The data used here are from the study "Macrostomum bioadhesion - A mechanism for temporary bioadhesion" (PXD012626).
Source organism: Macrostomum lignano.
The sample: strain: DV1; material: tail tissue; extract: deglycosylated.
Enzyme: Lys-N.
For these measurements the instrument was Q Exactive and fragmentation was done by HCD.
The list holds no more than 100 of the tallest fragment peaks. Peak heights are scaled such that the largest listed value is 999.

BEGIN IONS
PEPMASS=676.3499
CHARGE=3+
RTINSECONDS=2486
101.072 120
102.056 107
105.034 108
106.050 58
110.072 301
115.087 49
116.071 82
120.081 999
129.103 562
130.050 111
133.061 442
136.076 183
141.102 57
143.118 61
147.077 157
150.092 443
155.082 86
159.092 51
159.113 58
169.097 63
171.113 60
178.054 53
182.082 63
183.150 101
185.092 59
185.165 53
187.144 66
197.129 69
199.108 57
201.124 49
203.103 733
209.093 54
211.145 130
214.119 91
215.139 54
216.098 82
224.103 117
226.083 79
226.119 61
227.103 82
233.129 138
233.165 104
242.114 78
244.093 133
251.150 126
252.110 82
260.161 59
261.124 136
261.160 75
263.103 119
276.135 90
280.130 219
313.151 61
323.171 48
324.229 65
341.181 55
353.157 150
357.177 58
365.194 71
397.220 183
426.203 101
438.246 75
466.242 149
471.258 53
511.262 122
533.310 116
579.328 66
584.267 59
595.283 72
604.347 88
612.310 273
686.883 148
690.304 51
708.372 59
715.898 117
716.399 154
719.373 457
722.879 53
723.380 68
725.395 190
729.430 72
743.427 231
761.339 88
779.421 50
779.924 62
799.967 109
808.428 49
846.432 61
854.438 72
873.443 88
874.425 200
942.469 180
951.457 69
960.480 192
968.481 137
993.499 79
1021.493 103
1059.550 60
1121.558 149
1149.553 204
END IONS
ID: KSFGIADPGSVNELTNHLQ
Confidence: 0.90
Molecular formula: C88H139N25O30 | Precursor mass error: +7.8 ppm | Matched intensity: 38% | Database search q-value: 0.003 | Termini: one end was not made by the enzyme | Residues the ladder does not order: K1-I5, P8-G9
Fragment assignments:
101.07,immonium Q
102.06,immonium E
110.07,immonium H
120.08,immonium F
130.05,y(1)-NH3+
147.08,y(1)+
199.11,b(2)-NH3+
224.10,int PGS-H2O
242.11,int PGS
260.16,y(2)+
341.18,int PGSV
353.16,int TNH
357.18,int NEL
365.19,int NHL
397.22,y(3)+
466.24,int LTNH
511.26,y(4)+
533.31,b(5)+
584.27,int PGSVNE
595.28,y(5)-NH3+
604.35,b(6)+
612.31,y(5)+
719.37,b(7)+
725.40,y(6)+
854.44,y(7)+
873.44,b(9)+
942.47,b(10)-H2O+
951.46,y(8)-NH3+
960.48,b(10)+
968.48,y(8)+
1059.55,b(11)+